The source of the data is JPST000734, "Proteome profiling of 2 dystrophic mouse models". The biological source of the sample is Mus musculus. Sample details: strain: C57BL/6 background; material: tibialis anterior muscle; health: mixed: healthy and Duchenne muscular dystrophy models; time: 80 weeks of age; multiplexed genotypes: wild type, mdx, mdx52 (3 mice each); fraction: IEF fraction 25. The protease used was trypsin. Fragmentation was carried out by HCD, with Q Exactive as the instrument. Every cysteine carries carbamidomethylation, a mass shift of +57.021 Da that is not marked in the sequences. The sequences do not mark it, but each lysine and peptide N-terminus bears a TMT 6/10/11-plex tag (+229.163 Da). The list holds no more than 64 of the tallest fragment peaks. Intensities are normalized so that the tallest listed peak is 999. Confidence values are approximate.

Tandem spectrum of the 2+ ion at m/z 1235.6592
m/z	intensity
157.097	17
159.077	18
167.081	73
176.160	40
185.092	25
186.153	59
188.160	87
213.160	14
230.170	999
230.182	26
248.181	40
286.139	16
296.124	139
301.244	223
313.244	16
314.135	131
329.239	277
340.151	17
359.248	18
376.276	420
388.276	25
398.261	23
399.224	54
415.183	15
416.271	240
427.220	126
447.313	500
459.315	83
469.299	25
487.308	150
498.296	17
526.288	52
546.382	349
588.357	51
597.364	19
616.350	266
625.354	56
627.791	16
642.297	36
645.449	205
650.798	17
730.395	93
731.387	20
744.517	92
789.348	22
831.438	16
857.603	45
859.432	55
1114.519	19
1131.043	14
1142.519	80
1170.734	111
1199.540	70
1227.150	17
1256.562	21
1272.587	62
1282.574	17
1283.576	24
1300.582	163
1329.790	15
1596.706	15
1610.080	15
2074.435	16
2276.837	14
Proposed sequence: VSAENEN(-nh3)GEGTPSEIVVVAK (prob. 70%)
Peak identities:
157.097	17	int PS-CO
159.077	18	int SA
167.081	73	int PS-H2O
176.160	40	none
185.092	25	int PS
186.153	59	none
188.160	87	none
213.160	14	int IV
230.170	999	tag ion
230.182	26	none
248.181	40	none
286.139	16	int TPS
296.124	139	int PSE-H2O
301.244	223	a1
313.244	16	none
314.135	131	int PSE
329.239	277	b1
340.151	17	none
359.248	18	y1-NH3
376.276	420	y1
388.276	25	a2
398.261	23	b2-H2O
399.224	54	none
415.183	15	int TPSE
416.271	240	b2
427.220	126	int PSEI
447.313	500	y2
459.315	83	a3
469.299	25	b3-H2O
487.308	150	b3
498.296	17	none
526.288	52	int PSEIV
546.382	349	y3
588.357	51	a4
597.364	19	none
616.350	266	b4
625.354	56	int PSEIVV
627.791	16	none
642.297	36	none
645.449	205	y4
650.798	17	none
730.395	93	b5
731.387	20	none
744.517	92	y5
789.348	22	none
831.438	16	a6
857.603	45	y6
859.432	55	b6
1114.519	19	a9
1131.043	14	none
1142.519	80	b9
1170.734	111	y9
1199.540	70	b10
1227.150	17	parent-NH3++
1256.562	21	none
1272.587	62	a11
1282.574	17	b11-H2O
1283.576	24	b11-H2O M+1
1300.582	163	b11
1329.790	15	none
1596.706	15	none
1610.080	15	none
2074.435	16	none
2276.837	14	none